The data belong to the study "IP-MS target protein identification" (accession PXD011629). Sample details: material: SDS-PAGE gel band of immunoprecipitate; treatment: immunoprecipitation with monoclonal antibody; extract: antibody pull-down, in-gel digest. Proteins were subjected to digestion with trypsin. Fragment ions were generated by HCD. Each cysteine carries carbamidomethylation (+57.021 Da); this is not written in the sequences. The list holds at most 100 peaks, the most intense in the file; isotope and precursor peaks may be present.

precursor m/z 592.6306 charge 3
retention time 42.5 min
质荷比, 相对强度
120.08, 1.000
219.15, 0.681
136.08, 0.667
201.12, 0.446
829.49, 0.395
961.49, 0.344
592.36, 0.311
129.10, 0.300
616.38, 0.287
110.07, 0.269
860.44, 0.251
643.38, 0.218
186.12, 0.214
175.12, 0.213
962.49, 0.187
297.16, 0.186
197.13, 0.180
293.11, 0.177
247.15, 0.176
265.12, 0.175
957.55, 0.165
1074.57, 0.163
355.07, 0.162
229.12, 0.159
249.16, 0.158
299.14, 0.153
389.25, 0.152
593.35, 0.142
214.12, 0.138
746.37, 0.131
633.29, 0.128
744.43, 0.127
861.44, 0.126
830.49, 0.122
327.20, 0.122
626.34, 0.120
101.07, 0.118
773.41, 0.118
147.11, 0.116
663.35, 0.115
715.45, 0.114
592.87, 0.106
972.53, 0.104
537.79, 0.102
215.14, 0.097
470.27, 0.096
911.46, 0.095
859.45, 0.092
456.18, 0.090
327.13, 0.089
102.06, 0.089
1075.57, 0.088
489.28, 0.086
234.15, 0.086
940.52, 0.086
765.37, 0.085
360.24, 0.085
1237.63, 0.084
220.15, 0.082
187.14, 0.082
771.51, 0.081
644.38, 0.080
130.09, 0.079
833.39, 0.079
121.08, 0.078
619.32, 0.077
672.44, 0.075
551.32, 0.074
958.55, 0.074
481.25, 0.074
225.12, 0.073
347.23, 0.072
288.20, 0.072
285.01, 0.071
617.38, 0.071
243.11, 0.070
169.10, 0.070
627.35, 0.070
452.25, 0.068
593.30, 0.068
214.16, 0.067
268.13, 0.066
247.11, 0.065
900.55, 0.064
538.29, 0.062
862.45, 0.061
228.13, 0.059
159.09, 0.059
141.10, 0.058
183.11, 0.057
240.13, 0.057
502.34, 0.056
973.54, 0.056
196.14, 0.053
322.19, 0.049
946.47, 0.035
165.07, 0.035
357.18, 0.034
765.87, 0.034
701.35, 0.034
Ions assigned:
* 147.11 = y1
* 360.24 = y3
* 489.28 = y4
* 626.34 = y5
* 773.41 = y6
* 860.44 = y7
* 961.49 = y8
* 481.25 = y8^2+
* 1074.57 = y9
* 537.79 = y9^2+
* 1237.63 = y10
* 619.32 = y10^2+
* 765.37 = y12^2+
* 247.15 = b2
* 129.10 = y1-18
* 130.09 = y1-17
* 219.15 = a2
* 456.18 = internal-EYY
* 102.06 = imm. E
* 110.07 = imm. H
* 120.08 = imm. F
* 136.08 = imm. Y
* 121.08 = imm. F isotope
* 220.15 = a2 isotope
* 538.29 = y9^2+ isotope
* 627.35 = y5 isotope
* 765.87 = y12^2+ isotope
* 861.44 = y7 isotope
* 862.45 = y7 2nd isotope
* 962.49 = y8 isotope
* 1075.57 = y9 isotope
Assignment: FVEYYLTSFHEGRK
P(correct): 0.99
Alternative assignments: n/a
PTMs: none; Calculated mass: 1774.8679 Da; Error: +1.2 ppm; Intensity explained: 42%; Bonds covered: 10 of 13; Precursor neutral mass: 1774.870 Da; Order taken from the database: F1-V2, E3-Y4, G12-R13
Probable co-eluting peptide: NVLLLGEDGAGK/2 at m/z 593.33, with b2 214.12, b3 327.20, y7 633.29, y8 746.37, y9 859.45, y10 972.53